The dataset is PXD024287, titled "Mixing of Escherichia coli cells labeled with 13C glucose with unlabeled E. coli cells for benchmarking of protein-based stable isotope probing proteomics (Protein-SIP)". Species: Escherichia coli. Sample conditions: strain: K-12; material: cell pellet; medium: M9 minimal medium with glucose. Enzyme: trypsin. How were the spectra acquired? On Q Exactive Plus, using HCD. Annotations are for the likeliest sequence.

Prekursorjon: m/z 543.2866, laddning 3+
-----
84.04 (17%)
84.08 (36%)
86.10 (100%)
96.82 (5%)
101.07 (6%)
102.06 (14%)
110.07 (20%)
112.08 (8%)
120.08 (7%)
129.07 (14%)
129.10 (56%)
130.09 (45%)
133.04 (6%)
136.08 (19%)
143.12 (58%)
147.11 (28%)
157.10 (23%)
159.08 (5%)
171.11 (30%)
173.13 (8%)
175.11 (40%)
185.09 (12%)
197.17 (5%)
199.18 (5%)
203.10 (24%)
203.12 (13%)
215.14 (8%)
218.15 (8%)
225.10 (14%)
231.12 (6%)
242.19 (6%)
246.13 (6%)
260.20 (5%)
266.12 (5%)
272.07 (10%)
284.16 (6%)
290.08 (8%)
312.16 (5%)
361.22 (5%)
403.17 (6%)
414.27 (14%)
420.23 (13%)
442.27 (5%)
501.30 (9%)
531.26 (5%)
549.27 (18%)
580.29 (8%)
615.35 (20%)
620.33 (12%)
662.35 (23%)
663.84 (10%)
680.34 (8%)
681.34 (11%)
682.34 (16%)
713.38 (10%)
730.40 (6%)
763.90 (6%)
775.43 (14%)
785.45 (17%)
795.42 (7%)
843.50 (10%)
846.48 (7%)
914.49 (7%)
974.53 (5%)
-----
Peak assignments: 84.04: Imm-E-H2O, 84.08: Imm-K-NH3, 86.10: Imm-L/I, 101.07: Imm-Q, 102.06: Imm-E, 110.07: Imm-H, 129.10: y1-H2O, 130.09: y1-NH3, 133.04: Imm-C(cam), 147.11: y1, 175.11: a2, 185.09: b2-H2O, 203.10: b2, 225.10: SH internal, 242.19: y2-H2O, 260.20: y2, 266.12: HQ internal, 272.07: EC[Carbamidomethyl]-H2O internal, 284.16: b3-H2O, 290.08: EC[Carbamidomethyl] internal, 403.17: LEC[Carbamidomethyl] internal, 420.23: y3, 531.26: y4-H2O, 549.27: y4, 620.33: y10 2+, 662.35: y5, 663.84: y11 2+, 713.38: y12 2+, 763.90: y13 2+, 775.43: y6, 846.48: y7, 974.53: y8
Likeliest peptide: TTVSHQQALLEC[Carbamidomethyl]LK (99%)
Modified residues: carbamidomethylation on C12; Chemical formula: C69H118N20O23S; Monoisotopic mass: 1626.8399 Da; Error: -1.2 ppm; Share of listed intensity explained: 61%; Bonds covered: 12 of 13; Protein match: Divalent-cation tolerance protein CutA (cutA, P69489); Organism: Escherichia coli; Order not shown by the fragments: H5-Q6